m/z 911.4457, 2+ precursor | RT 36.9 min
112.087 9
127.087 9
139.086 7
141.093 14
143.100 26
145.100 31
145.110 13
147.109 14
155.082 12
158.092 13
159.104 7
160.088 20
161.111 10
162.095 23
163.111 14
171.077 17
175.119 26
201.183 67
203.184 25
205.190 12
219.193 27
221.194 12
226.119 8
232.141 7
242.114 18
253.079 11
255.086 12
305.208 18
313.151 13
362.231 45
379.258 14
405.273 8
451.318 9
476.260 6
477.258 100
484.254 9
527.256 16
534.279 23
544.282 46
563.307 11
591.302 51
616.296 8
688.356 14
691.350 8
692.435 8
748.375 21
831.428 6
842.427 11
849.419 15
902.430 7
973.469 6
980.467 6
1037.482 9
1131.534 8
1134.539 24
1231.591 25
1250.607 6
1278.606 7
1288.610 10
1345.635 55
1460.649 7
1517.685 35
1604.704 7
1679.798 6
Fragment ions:
| m/z | ion |
|---|---|
| 175.119 | y1 |
| 232.141 | y2 |
| 544.282 | y6 |
| 691.350 | y7 |
| 748.375 | y8 |
| 849.419 | y9 |
| 980.467 | y10 |
| 1037.482 | y11 |
| 1134.539 | y12 |
| 1231.591 | y13 |
| 616.296 | y13++ |
| 1288.610 | y14 |
| 1345.635 | y15 |
| 1460.649 | y16 |
| 362.231 | b1 |
| 477.258 | b2 |
| 534.279 | b3 |
| 591.302 | b4 |
| 688.356 | b5 |
| 842.427 | b7 |
| 973.469 | b8 |
| 1131.534 | b10 |
| 1278.606 | b11 |
| 158.092 | y1-NH3 |
| 527.256 | y6-NH3 |
| 563.307 | a4 |
| 1250.607 | a11 |
| 902.430 | parent-H2O++ |
| 127.087 | internal GP-CO |
| 155.082 | internal GP |
| 171.077 | internal P(ox)G |
| 242.114 | internal P(ox)GA |
| 313.151 | internal P(ox)GAA |
| 112.087 | immonium R-NH3 |
Proposed sequence: (itraq8)-GDGGPPGMTGFP(ox)GAAGR, probability 99%
Molecular formula: C70[13C]7H120N23[15N]O25S
Error: -0.8 ppm
Explained intensity: 58%
Bond coverage: 13 of 16
Precursor neutral mass: 1820.877 Da
Residues the ladder does not order: P12-A15

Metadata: Sample origin: Homo sapiens. Recorded for this sample: material: uterosacral ligament connective tissue. Protein cleavage by trypsin. Acquisition instrument: Q Exactive.